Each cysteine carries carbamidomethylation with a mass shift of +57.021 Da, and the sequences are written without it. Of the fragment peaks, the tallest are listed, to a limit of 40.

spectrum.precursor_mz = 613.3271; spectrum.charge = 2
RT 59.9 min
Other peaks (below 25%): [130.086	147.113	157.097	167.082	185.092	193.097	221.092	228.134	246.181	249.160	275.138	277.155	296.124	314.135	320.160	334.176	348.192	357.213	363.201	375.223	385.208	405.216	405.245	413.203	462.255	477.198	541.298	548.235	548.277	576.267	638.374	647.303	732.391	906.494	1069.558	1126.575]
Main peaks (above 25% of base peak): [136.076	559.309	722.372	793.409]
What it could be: {"VGYIAYPSEVK": "confident, 99%"}
PTMs: none | Error: +0.5 ppm | Explained intensity: 91% | Bond coverage: 10 of 10 | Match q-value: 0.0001 | Protein's organism: Cajanus cajan | Order not fixed by the main ion series: none
Peak labels:
ion	m/z
immonium Y	136.08
y5	559.31
y7	793.41
y6	722.37
b3	320.16
int(PSE)	314.14
y8	906.49
int(YI-CO)	249.16
int(PSEV)	413.20
int(PSE-H2O)	296.12
y2	246.18
int(GYI)	334.18
y10	1126.58
y5-H2O	541.30
b2	157.10
y1	147.11
int(GYIA)	405.22
y3-H2O	357.21
int(GY-CO)	193.10
y4	462.26
int(GY)	221.09
int(YI)	277.16
int(YPSE)	477.20
int(PS)	185.09
y9	1069.56
int(PS-H2O)	167.08
y1-NH3	130.09
y3	375.22
int(YIA)	348.19

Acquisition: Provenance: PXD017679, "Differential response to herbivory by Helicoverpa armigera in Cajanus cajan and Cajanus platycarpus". Sample from Cajanus cajan. Peptides were produced with trypsin as the protease. The data come from Q Exactive HF.